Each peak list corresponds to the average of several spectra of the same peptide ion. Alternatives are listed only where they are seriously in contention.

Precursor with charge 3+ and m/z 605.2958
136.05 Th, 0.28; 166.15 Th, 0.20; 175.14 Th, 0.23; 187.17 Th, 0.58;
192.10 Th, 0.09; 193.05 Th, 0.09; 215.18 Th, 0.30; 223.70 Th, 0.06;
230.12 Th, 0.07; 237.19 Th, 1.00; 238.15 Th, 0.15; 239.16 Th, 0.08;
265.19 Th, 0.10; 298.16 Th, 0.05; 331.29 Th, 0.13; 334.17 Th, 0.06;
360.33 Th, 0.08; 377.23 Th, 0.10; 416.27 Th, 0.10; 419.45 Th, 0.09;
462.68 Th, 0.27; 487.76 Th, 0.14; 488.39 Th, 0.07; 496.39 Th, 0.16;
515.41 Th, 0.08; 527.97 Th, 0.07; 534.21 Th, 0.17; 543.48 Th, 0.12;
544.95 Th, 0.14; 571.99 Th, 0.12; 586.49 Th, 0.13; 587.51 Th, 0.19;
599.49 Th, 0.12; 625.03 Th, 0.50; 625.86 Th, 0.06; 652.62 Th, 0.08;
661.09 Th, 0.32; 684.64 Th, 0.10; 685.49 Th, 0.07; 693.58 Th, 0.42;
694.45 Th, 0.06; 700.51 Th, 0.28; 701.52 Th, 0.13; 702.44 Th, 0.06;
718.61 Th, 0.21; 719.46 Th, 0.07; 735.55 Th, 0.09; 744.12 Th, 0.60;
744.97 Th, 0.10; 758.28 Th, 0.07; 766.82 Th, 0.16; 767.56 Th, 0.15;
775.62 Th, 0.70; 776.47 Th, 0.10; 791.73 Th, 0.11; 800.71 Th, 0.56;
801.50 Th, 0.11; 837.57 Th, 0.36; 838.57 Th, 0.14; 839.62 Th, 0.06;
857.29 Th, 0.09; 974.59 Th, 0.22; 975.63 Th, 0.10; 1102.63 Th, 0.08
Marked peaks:
- Imm-Y, 136.05
- y1, 175.14
- a2, 237.19
- b2, 265.19
- y3, 416.27
- y7 2+, 419.45
- y8 2+, 487.76
- y4, 515.41
- y14 3+, 571.99
- y5, 586.49
- y10 2+, 587.51
- prec-H2O 3+, 599.49
- y11 2+, 661.09
- y6, 700.51
- y6 isotope, 701.52
- y12 2+, 718.61
- y13 2+, 775.62
- y7, 837.57
- y7 isotope, 838.57
- y14 2+, 857.29
- y8, 974.59
- y8 isotope, 975.63
- y9, 1102.63
Leading candidate: TYNDFAQHHNAVLQR
Estimated probability: 99%
Next best: none
Formula: C79H116N26O24 | Calculated mass: 1812.8656 Da | Intensity explained: 44% | Bonds covered: 13 of 14

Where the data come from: The sample was obtained from Zea mays. Fragmented by HCD. Fragments were measured at unit resolution, so match them within 0.5 m/z.